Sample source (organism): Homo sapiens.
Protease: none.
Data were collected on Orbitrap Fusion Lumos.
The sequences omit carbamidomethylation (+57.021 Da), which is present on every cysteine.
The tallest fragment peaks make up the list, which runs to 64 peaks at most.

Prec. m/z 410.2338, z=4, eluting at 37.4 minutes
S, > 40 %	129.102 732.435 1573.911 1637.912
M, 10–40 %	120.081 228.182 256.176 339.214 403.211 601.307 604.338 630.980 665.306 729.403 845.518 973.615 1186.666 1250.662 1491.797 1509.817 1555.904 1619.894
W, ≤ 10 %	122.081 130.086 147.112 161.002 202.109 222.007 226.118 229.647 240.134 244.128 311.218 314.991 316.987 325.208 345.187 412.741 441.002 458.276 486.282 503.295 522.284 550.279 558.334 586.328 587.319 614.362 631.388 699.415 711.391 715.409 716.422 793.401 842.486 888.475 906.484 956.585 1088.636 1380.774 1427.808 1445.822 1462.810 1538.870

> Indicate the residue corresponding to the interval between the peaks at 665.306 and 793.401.
The gap equals 128.095 and corresponds to lysine (K), which has a residue mass of 128.095.

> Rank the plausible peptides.
RVM[+15.9949]FDKITSRIQK
Estimated confidence: 99%
Next best: none

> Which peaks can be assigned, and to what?
1637.912 (parent); 732.435 (y(6)); 129.102 (y(1)-H2O); 845.518 (y(7)); 601.307 (b(5)-CH4SO); 1250.662 (b(10)); 120.081 (b(2)-NH3++); 403.211 (b(3)); 665.306 (b(5)); 256.176 (b(2)); 1491.797 (b(12)); 339.214 (b(3)-CH4SO); 228.182 (a(2)); 973.615 (y(8)); 729.403 (b(6)-CH4SO); 1186.666 (b(10)-CH4SO); 793.401 (b(6)); 631.388 (y(5)); 1427.808 (b(12)-CH4SO); 1088.636 (y(9)); 956.585 (y(8)-NH3); 130.086 (y(1)-NH3); 202.109 (b(3)++); 550.279 (b(4)); 147.112 (y(1)); 906.484 (b(7)); 715.409 (y(6)-NH3); 842.486 (b(7)-CH4SO); 522.284 (a(4)); 888.475 (b(7)-H2O); 486.282 (b(4)-CH4SO); 325.208 (y(8)+++); 614.362 (y(5)-NH3); 345.187 (internal TSR)

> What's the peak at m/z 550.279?
m/z 550.279 is assigned as b(4), that is, the first 4 residues (RVMF), charge 1+.